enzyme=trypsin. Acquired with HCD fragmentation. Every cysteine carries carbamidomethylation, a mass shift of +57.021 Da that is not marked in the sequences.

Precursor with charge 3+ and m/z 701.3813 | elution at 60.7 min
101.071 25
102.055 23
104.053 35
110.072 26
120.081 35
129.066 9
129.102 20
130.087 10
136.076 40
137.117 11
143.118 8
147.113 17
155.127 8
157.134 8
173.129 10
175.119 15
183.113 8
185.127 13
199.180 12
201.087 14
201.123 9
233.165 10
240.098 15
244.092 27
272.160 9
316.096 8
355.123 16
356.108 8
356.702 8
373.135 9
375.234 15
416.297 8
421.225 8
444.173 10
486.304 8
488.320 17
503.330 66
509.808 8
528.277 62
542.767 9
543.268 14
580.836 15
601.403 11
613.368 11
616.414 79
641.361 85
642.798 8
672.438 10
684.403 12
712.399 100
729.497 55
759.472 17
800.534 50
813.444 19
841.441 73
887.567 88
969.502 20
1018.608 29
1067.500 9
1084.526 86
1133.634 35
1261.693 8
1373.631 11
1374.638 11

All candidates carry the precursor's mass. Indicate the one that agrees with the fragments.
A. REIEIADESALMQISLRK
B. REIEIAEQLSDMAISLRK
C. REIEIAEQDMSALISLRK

C, which is REIEIAEQDMSALISLRK. Matched b and y ion counts: 8 for A, 13 for B and 21 for C.

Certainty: high, 99%
What each peak is: 101.071: immonium Q; 102.055: immonium E; 104.053: immonium M; 129.102: y1-H2O+; 130.087: y1-NH3+; 147.113: y1+; 157.134: int. IA-CO; 173.129: int. IS-CO; 183.113: int. IS-H2O; 185.127: int. IA; 201.087: int. AE; 201.123: int. IS; 244.092: int. QD; 272.160: int. SAL; 355.123: int. EQD-H2O; 356.702: b6++; 373.135: int. EQD; 416.297: y3+; 421.225: b7++; 444.173: int. AEQD; 486.304: y4-NH3+; 503.330: y4+; 509.808: y9++; 528.277: b4+; 542.767: b9++; 613.368: a5+; 616.414: y5+; 641.361: b5+; 642.798: b11-H2O++; 684.403: a6+; 712.399: b6+; 729.497: y6+; 800.534: y7+; 813.444: a7+; 841.441: b7+; 887.567: y8+; 969.502: b8+; 1018.608: y9+; 1067.500: b9-NH3+; 1084.526: b9+; 1133.634: y10+; 1261.693: y11+; 1373.631: b12+; 1374.638: b12+ M+1